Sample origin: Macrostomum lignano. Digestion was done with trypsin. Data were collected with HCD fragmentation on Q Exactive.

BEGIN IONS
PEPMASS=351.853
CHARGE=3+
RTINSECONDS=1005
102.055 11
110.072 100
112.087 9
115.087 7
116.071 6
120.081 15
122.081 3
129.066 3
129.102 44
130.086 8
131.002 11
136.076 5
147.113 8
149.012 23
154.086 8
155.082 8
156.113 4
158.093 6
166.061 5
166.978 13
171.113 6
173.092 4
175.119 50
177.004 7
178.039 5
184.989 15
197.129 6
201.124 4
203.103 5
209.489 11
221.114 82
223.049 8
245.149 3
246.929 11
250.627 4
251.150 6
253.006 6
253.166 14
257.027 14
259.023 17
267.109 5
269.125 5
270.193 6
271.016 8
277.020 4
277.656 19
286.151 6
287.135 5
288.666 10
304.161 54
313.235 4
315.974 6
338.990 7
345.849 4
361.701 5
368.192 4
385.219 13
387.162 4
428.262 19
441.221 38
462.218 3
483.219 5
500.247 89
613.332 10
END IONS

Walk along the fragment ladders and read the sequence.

For precursor m/z 351.853 and charge 3+: neutral mass 1052.537 Da.

Beginning at water plus a proton (19.018), read the y ions from the C-terminus:
y1 175.119: +156.101 = R
y2 304.161: +129.042 = E
y3 441.221: +137.060 = H
From the last y ion up to MH+: 612.32 = a gap that this step does not resolve

b series read N-terminus first; origin at a proton (1.007):
b2 270.193: +269.186 = a mass that would fit L/I + R
b3 385.219: +115.026 = D
b4 500.247: +115.028 = D
b5 613.332: +113.085 = L/I
Gap from the last b ion to MH+ - H2O: 422.20 = a gap that this step does not resolve

These steps get as far as <269.186>DDLHER, leaving the gaps open. L is written for L/I.

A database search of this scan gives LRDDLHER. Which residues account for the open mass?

LR accounts for the 269.186 gap (calc. 269.185).
The whole peptide comes to 1052.536 Da, against 1052.537 measured.

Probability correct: 0.99
Peak labels:
110.07	H immonium
500.25	b4
221.11	y3++
304.16	y2
175.12	y1
441.22	y3
277.66	y4++
253.17	b2-NH3
385.22	b3
102.06	E immonium
613.33	b5
112.09	R-NH3 immonium
286.15	y2-H2O
158.09	y1-NH3
251.15	internal LH
270.19	b2
287.14	y2-NH3
483.22	b4-NH3
267.11	internal HE
387.16	internal RDD
345.85	p-H2O+++
250.63	b4++
368.19	b3-NH3
462.22	y7-NH3++